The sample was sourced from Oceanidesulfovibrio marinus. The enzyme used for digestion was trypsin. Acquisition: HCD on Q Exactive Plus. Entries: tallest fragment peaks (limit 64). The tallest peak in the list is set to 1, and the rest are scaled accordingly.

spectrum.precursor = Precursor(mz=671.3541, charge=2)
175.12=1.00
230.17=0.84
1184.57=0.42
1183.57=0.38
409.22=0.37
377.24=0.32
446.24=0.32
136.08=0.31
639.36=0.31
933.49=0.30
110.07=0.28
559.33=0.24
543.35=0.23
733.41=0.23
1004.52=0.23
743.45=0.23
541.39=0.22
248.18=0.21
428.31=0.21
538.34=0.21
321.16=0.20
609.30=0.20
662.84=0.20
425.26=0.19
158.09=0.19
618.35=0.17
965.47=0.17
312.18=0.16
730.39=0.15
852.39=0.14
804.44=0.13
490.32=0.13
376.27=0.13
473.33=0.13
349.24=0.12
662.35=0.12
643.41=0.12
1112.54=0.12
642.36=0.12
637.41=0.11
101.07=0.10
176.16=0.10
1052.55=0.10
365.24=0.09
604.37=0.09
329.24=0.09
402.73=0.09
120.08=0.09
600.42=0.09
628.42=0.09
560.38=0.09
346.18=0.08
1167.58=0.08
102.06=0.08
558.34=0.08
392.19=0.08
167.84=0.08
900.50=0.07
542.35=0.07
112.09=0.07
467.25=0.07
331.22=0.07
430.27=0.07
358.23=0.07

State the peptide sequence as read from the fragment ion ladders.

The precursor ion at m/z 671.3541 carries charge 2+, so its neutral mass is 1340.694 Da.

Reading from the C-terminal end, the y series starts at water plus a proton (19.018):
y1 175.12: +156.10 = R
y3 409.22: +234.10 = possibly A + Y, or F + S, or H + P
y5 609.30: +200.08 = possibly A + E
y7 852.39: +243.09 = possibly D + Q, or E + N, or G + W
y8 965.47: +113.08 = L/I
Intact peptide (MH+) less the final y ion: 376.23 = F with the terminal +229.16

b ions read from the N-terminal end; the starting point is a proton (1.007):
b1 377.24: +376.23 = F with the terminal +229.16
b2 490.32: +113.08 = L/I
b3 604.37: +114.05 = N
b4 733.41: +129.04 = E
b5 804.44: +71.03 = A
b6 933.49: +129.05 = E
b7 1004.52: +71.03 = A
b8 1167.58: +163.06 = Y
Beyond the last b ion, up to the whole peptide (MH+, less water): 156.11 = R

Peptide matched to the spectrum: [+229.1629]-FINEAEAYR, computed mass 1340.693 Da. The steps do not tell L from I, so the letters chosen there are not shown by the ladders.

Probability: 99%
Fragment assignments: y1 (175.12); y3 (409.22); y5 (609.30); y7 (852.39); y8 (965.47); b1 (377.24); b2 (490.32); b3 (604.37); b4 (733.41); b5 (804.44); b6 (933.49); b7 (1004.52); b8 (1167.58); y1-NH3 (158.09); y2-NH3 (321.16); y3-NH3 (392.19); a1 (349.24); prec-H2O^2 (662.35); prec-NH3^2 (662.84); imm E (102.06); imm R-NH3 (112.09); imm F (120.08); imm Y (136.08); intact tag (230.17)